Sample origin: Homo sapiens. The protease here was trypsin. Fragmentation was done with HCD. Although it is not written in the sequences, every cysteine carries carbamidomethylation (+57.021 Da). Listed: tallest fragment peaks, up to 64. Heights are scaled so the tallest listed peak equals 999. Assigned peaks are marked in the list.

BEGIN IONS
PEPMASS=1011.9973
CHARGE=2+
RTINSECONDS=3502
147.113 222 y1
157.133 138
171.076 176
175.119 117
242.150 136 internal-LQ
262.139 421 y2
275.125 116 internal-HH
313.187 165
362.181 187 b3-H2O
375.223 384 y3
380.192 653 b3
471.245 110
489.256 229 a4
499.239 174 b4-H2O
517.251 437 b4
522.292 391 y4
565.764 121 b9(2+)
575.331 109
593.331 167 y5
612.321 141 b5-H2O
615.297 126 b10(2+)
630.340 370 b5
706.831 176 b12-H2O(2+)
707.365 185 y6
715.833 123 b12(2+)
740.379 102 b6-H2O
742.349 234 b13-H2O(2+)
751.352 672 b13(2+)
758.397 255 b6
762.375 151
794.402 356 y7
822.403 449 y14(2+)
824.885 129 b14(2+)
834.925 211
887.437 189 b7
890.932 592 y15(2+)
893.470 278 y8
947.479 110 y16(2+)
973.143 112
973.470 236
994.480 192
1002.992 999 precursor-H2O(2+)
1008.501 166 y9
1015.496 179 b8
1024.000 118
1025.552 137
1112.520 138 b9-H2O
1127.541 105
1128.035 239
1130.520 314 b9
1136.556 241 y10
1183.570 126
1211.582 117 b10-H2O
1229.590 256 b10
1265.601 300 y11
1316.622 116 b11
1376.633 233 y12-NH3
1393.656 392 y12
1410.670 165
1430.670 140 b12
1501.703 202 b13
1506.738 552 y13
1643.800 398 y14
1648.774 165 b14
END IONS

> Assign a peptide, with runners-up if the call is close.
ELHHLQEQN[+0.9840]VSNAFLDK - secure, 99%

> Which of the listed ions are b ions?
b3, b4, b5, b6, b7, b8, b9, b10, b11, b12, b13 and b14.

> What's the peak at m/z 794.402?
Identity of m/z 794.402: y7 - the last 7 residues (SNAFLDK), charge 1+.

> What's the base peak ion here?
m/z 1002.992 is due to precursor-H2O(2+), that is, the whole peptide after loss of water.

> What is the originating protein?
Ceruloplasmin (CP, P00450), residues 754 to 770.